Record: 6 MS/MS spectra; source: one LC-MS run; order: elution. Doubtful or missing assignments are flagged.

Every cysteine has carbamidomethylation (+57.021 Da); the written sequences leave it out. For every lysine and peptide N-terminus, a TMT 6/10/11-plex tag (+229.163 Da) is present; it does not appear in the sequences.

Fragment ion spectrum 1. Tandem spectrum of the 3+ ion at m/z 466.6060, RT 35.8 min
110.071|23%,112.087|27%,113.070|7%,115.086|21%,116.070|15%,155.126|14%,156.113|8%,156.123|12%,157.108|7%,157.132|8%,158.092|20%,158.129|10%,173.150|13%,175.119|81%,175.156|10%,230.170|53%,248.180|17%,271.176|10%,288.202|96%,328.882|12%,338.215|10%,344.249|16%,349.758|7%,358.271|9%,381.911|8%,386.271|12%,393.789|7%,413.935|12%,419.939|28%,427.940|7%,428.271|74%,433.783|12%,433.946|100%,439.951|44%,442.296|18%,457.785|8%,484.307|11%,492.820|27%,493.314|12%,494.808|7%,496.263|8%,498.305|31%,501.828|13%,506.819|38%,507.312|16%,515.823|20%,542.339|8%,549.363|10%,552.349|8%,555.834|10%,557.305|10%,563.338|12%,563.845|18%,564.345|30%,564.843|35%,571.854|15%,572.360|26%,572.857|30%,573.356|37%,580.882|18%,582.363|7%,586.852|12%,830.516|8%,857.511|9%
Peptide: RKAS[+79.9663]ELR
Match probability: 99%
Competing matches: none
Mods: phosphorylation on S4
Chemical formula: C51[13C]8H107N16[15N]2O18P
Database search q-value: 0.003
Precursor neutral mass: 1396.796 Da
Marked peaks: 175.12 is y1; 288.20 is y2; 386.27 is b1; 157.11 is y1-H2O; 158.09 is y1-NH3; 271.18 is y2-NH3; 557.31 is y5-H3PO4; 457.79 is y6-H3PO4++; 442.30 is b4-H3PO4++; 506.82 is b5-H3PO4++; 358.27 is a1; 433.95 is parent-H3PO4+++; 112.09 is immonium R-NH3; 230.17 is tag ion

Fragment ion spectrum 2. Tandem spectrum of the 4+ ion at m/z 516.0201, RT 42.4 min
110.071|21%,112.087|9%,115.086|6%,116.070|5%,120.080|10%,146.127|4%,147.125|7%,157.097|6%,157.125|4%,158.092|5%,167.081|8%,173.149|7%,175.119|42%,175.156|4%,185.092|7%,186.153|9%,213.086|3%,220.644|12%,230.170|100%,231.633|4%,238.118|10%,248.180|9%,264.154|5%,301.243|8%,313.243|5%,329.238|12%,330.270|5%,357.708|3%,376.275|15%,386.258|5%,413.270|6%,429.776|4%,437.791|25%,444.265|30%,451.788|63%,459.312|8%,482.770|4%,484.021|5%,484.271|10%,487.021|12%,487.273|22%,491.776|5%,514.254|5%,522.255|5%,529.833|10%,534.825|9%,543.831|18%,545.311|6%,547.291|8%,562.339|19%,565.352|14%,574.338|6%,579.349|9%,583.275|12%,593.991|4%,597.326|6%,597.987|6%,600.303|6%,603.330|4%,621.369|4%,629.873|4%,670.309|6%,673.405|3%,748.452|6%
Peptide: VDTKPSATSSS[+79.9663]MRR
Match probability: 40%
Competing matches: VDTKPSATSS[+79.9663]SMRR, probability 25%; VDTKPSATS[+79.9663]SSMRR, probability 25%; VDTKPSAT[+79.9663]SSSMRR, probability 5%
Positional isomers that this scan does not fully resolve.
Precursor neutral mass: 2060.051 Da
Marked peaks (top candidate): 175.12 is y1; 231.63 is y3++; 329.24 is b1; 444.27 is b2; 545.31 is b3; 451.79 is b4++; 543.83 is b6++; 579.35 is b7++; 629.87 is b8++; 158.09 is y1-NH3; 534.83 is b6-H2O++; 301.24 is a1; 574.34 is internal-DTK; 112.09 is immonium R-NH3; 230.17 is tag ion

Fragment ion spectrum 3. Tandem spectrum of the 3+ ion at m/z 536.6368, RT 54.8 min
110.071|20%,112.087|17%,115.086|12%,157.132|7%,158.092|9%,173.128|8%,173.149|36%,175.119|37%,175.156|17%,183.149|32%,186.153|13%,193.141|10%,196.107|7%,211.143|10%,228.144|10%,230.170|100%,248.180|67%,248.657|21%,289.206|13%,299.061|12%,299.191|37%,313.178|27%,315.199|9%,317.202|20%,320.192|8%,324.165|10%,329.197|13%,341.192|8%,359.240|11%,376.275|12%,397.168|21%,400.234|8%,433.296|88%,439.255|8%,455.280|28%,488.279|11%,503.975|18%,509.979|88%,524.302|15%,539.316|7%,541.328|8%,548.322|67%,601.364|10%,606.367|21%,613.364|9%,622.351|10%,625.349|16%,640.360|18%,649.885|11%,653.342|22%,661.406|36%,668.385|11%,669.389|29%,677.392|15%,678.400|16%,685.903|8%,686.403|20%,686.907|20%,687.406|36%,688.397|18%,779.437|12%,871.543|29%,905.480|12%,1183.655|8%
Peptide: S[+79.9663]PSRPILDGK
Match probability: 98%
Competing matches: none
Mods: phosphorylation on S1
Chemical formula: C62[13C]8H121N16[15N]2O22P
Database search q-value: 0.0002
Precursor neutral mass: 1606.889 Da
Marked peaks: 376.28 is y1; 433.30 is y2; 548.32 is y3; 661.41 is y4; 871.54 is y6; 606.37 is y9++; 397.17 is b1; 320.19 is b4-H3PO4++; 539.32 is b8-H3PO4++; 503.98 is parent-H3PO4+++; 341.19 is internal-PSR; 439.26 is internal-PILD; 112.09 is immonium R-NH3; 230.17 is tag ion

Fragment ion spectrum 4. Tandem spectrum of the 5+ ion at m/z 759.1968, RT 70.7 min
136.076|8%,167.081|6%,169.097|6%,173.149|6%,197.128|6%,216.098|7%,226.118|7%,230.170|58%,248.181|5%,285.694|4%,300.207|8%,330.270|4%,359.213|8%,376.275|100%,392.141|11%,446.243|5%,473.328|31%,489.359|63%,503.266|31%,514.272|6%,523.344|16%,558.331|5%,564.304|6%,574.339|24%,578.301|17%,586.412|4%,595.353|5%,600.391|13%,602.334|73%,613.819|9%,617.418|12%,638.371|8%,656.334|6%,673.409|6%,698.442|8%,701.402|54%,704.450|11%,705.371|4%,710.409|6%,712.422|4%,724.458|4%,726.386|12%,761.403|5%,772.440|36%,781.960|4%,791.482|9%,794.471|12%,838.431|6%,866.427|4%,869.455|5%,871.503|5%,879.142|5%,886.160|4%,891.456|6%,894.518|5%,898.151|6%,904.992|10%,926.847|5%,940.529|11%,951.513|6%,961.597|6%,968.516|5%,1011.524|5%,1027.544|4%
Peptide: ESGVVAVS[+79.9663]PEKSES[+79.9663]PQKEDGLSSQLK
Match probability: 75%
Competing matches: ESGVVAVS[+79.9663]PEKS[+79.9663]ESPQKEDGLSSQLK, probability 15%; ESGVVAVSPEKS[+79.9663]ES[+79.9663]PQKEDGLSSQLK, probability 5%
Positional isomers that this scan does not fully resolve.
Precursor neutral mass: 3790.948 Da
Marked peaks (top candidate): 376.28 is y1; 489.36 is y2; 617.42 is y3; 704.45 is y4; 791.48 is y5; 781.96 is y10++; 894.52 is y12++; 359.21 is b1; 446.24 is b2; 503.27 is b3; 602.33 is b4; 701.40 is b5; 772.44 is b6; 871.50 is b7; 600.39 is y3-NH3; 940.53 is b8-H3PO4; 574.34 is a4; 673.41 is a5; 216.10 is internal-SQ; 226.12 is internal-PQ; 712.42 is internal-PQKE; 230.17 is tag ion

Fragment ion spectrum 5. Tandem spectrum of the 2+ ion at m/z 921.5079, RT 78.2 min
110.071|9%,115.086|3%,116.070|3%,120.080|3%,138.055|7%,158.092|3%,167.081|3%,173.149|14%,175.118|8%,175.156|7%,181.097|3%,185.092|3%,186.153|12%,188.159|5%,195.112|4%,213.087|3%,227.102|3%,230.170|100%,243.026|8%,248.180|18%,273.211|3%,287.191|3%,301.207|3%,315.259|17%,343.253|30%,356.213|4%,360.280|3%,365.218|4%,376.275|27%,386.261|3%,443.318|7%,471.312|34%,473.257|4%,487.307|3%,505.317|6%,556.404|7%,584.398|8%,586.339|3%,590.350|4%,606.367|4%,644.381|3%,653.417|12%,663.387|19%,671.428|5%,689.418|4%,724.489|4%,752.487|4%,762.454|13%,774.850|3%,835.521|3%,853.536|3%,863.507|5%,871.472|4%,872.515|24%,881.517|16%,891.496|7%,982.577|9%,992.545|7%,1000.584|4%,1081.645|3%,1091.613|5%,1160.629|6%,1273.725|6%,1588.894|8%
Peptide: LQLS[+79.9663]VTEVGTEK
Match probability: 98%
Competing matches: none
Mods: phosphorylation on S4
Chemical formula: C72[13C]8H139N16[15N]2O28P
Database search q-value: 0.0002
Precursor neutral mass: 1841.001 Da
Marked peaks: 376.28 is y1; 505.32 is y2; 606.37 is y3; 663.39 is y4; 762.45 is y5; 891.50 is y6; 992.55 is y7; 1091.61 is y8; 343.25 is b1; 471.31 is b2; 584.40 is b3; 487.31 is y2-H2O; 1160.63 is y9-H3PO4; 1273.73 is y10-H3PO4; 653.42 is b4-H3PO4; 752.49 is b5-H3PO4; 853.54 is b6-H3PO4; 982.58 is b7-H3PO4; 1081.65 is b8-H3PO4; 315.26 is a1; 443.32 is a2; 556.40 is a3; 872.52 is parent-H3PO4++; 230.17 is tag ion

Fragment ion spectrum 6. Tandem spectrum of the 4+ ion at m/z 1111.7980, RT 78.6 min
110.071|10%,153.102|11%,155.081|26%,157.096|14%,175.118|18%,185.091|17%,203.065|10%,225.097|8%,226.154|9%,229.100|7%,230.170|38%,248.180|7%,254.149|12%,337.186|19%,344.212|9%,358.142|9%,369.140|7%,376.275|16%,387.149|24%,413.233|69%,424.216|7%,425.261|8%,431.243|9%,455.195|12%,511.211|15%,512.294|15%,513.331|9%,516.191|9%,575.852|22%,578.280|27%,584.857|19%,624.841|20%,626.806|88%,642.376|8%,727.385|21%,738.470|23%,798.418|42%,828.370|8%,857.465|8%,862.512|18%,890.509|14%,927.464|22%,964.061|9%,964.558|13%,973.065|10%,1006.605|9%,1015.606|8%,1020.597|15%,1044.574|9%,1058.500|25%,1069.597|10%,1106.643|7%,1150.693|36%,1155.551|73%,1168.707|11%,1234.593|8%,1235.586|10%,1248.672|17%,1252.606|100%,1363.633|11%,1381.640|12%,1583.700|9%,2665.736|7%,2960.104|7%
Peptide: NS[+79.9663]PVTKTPPRDLPTIPGVTS[+79.9663]PSSDEPPMEASQSHLR
Match probability: 30%
Competing matches: NS[+79.9663]PVTKTPPRDLPTIPGVTSPS[+79.9663]SDEPPMEASQSHLR, probability 25%; NS[+79.9663]PVTKTPPRDLPTIPGVT[+79.9663]SPSSDEPPMEASQSHLR, probability 10%; NS[+79.9663]PVTKT[+79.9663]PPRDLPTIPGVTSPSSDEPPMEASQSHLR, probability 10%
Positional isomers that this scan does not fully resolve.
Precursor neutral mass: 4443.163 Da
Marked peaks (top candidate): 175.12 is y1; 425.26 is y3; 512.29 is y4; 727.39 is y6; 798.42 is y7; 927.46 is y8; 1058.50 is y9; 1155.55 is y10; 578.28 is y10++; 1252.61 is y11; 626.81 is y11++; 1381.64 is y12; 1583.70 is y14; 344.21 is b1; 511.21 is b2; 1234.59 is y11-H2O; 1235.59 is y11-NH3; 1363.63 is y12-H2O; 413.23 is b2-H3PO4; 1168.71 is b7-H3PO4; 1248.67 is b7-H2O; 584.86 is b7-H3PO4++; 624.84 is b7-H2O++; 973.07 is b14-H3PO4++; 1069.60 is b15-H2O++; 1106.64 is b17-H3PO4++; 155.08 is internal-PG; 157.10 is internal-GV; 185.09 is internal-PS; 203.07 is internal-SD; 225.10 is internal-SH; 229.10 is internal-PM; 254.15 is internal-PGV; 358.14 is internal-PME; 387.15 is internal-PSSD; 455.20 is internal-EPPM; 516.19 is internal-PSSDE; 110.07 is immonium H; 230.17 is tag ion

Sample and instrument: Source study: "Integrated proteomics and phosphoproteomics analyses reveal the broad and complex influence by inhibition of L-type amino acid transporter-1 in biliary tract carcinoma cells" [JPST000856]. Source organism: Homo sapiens. Sample details: strain: HuCCT1; material: biliary tract cancer cells; extract: IMAC phosphopeptide enrichment. Proteolysis: trypsin. Tandem mass spectra were obtained on Q Exactive.